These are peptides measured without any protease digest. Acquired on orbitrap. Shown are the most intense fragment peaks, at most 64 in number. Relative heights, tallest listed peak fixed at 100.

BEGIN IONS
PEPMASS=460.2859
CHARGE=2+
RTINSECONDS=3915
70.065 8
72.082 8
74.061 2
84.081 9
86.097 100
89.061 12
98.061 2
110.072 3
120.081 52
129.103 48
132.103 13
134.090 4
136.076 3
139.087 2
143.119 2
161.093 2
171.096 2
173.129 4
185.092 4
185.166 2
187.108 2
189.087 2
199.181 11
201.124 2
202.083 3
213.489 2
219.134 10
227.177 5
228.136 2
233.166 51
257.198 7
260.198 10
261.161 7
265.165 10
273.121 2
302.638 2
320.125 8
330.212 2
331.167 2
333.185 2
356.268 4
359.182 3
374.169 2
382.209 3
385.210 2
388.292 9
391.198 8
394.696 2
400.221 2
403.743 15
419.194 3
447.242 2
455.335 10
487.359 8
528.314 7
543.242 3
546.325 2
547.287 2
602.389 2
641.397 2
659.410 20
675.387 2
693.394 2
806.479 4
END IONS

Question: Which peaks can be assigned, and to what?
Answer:
132.103 y1 +L
260.198 y2 +K
388.292 y3 +K
487.359 y4 +V
602.389 y5 +D
659.410 y6 +G
330.212 y6 2+
806.479 y7 +F
403.743 y7 2+
261.161 b2 +LF
641.397 y6-H2O
233.166 a2
257.198 internal KK
320.125 internal FGD
356.268 internal VKK
400.221 internal GDVK
419.194 internal FGDV
72.082 V immonium
84.081 K-NH3 immonium
86.097 L/I immonium
120.081 F immonium

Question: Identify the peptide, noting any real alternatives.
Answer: LFGDVKKL
Estimated confidence: 0.99
Close rivals: -

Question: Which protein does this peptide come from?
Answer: Melanoma-associated antigen D2 (MAGED2, Q9UNF1), residues 408 to 415.

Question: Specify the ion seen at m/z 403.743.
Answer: m/z 403.743 is due to y7 2+, that is, the last 7 residues (FGDVKKL), charge 2+.

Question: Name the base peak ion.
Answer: You are looking at L/I immonium at m/z 86.097, which corresponds to the immonium ion of leucine or isoleucine.

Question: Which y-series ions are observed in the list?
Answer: y1, y2, y3, y4, y5, y6 and y7.